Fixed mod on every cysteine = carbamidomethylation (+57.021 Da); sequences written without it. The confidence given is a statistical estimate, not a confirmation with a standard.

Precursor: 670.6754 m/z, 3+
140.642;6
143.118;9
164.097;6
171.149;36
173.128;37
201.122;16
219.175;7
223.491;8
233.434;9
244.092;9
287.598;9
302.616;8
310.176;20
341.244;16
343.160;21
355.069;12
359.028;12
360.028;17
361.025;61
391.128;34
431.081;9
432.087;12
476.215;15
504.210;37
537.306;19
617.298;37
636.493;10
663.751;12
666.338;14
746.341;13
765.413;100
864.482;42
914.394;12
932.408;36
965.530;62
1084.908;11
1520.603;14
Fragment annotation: 310.176 (y2) | 537.306 (y4) | 666.338 (y5) | 765.413 (y6) | 864.482 (y7) | 965.530 (y8) | 391.128 (b3) | 504.210 (b4) | 617.298 (b5) | 746.341 (b6) | 932.408 (b8) | 914.394 (b8-H2O) | 476.215 (a4) | 173.128 (TV-CO internal) | 201.122 (TV internal) | 244.092 (EN internal) | 343.160 (VEN internal)
Leading candidate: (carb)-MTDLLEEGITVVENIYK
Match confidence: 99%
Modified residues: carbamylation on the N-terminus
Formula: C88H144N20O31S
Intensity explained: 65%
Measured neutral mass: 2009.004 Da
Order taken from the database: M1-D3, E7-G8, N14-I15, Y16-K17

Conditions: The specimen is from Homo sapiens. Extracellular vesicles isolated from macrophage culture supernatants, digested and analysed by LC-MS/MS on a Q Exactive. Experimental condition: material: extracellular vesicles from monocyte-derived macrophages. The peptides come from proteins digested with trypsin. Fragmentation by HCD.